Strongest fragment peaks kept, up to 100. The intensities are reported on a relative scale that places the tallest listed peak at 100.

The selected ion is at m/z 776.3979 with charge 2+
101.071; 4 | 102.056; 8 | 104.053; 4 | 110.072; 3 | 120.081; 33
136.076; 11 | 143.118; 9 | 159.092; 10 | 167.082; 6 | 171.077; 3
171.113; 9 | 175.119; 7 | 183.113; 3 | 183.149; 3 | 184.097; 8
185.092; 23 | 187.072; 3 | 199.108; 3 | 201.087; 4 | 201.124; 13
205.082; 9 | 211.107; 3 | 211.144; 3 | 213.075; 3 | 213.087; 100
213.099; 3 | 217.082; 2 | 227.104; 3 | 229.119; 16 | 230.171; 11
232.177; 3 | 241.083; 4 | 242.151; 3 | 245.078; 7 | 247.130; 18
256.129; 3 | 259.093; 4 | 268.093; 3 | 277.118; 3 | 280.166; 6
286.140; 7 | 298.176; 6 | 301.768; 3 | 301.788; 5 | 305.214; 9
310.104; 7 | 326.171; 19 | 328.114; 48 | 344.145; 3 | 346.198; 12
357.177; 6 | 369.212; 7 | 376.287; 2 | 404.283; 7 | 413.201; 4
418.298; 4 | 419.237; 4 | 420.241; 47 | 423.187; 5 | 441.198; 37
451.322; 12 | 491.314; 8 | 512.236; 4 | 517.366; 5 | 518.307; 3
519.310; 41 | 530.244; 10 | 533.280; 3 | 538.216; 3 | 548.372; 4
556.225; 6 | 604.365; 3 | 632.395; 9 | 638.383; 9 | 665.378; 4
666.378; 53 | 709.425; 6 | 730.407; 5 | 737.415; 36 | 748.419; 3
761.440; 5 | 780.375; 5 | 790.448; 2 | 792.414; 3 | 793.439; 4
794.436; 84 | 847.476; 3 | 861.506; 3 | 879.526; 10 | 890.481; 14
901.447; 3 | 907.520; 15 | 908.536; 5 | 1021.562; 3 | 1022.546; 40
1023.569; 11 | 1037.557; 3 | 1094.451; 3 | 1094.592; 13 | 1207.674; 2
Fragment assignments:
y2 +DA 205.08
y5 +PDL 530.24
b1 +[TMTpro]-D 420.24
b2 +V 519.31
b3 +F 666.38
b4 +A 737.42
b5 +G 794.44
b6 +I 907.52
b7 +D 1022.55
y2-H2O 187.07
y5-H2O 512.24
a2 491.31
a3 638.38
a4 709.43
a6 879.53
int. AGI 242.15
int. GID 286.14
int. IDP 326.17
int. DPD 328.11
int. DLD 344.15
int. AGID 357.18
int. IDPD 441.20
Imm-F 120.08
intact tag 305.21
Best match: [TMTpro]-DVFAGIDPDLDA
Conf.: confident, 99%
Chemical formula: C63[13C]7H107N13[15N]2O24; Calculated mass: 1550.7789 Da; Error: +1.5 ppm; Cleavages seen: 8 of 11; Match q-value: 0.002; Species: Arabidopsis thaliana; Observed mass: 1550.781 Da; Peptide ends: one end was not made by the enzyme

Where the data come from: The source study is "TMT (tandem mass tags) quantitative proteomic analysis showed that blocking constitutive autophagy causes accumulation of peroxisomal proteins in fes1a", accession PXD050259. Sample organism: Arabidopsis thaliana. Experimental condition: material: seedlings; medium: MS solid medium. The digesting enzyme was trypsin. Precursors were fragmented using HCD; instrument: Q Exactive HF.